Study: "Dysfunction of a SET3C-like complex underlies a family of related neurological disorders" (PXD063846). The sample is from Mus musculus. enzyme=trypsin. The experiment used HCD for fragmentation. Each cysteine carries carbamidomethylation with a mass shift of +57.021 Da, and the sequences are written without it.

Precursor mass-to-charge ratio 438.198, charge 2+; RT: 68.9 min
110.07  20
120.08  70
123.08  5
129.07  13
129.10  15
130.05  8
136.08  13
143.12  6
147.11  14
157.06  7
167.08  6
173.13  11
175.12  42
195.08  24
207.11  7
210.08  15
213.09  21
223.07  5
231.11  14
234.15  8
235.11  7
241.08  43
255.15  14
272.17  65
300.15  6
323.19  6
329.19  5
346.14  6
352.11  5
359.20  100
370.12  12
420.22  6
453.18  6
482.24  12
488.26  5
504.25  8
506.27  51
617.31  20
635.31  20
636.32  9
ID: (pyro)-QEEFSPR (98%)
Modifications: cyclisation to pyroglutamate on the N-terminus
Elemental formula: C38H54N10O14
Calculated mass: 874.3821 Da
Bonds covered: 5 of 6
Peak labels: y1 175.12 | y2 272.17 | y3 359.20 | y4 506.27 | y5 635.31 | b2 241.08 | b3 370.12 | y2-17 255.15 | y4-18 488.26 | y5-18 617.31 | b2-18 223.07 | b3-18 352.11 | a2 213.09 | Imm-F 120.08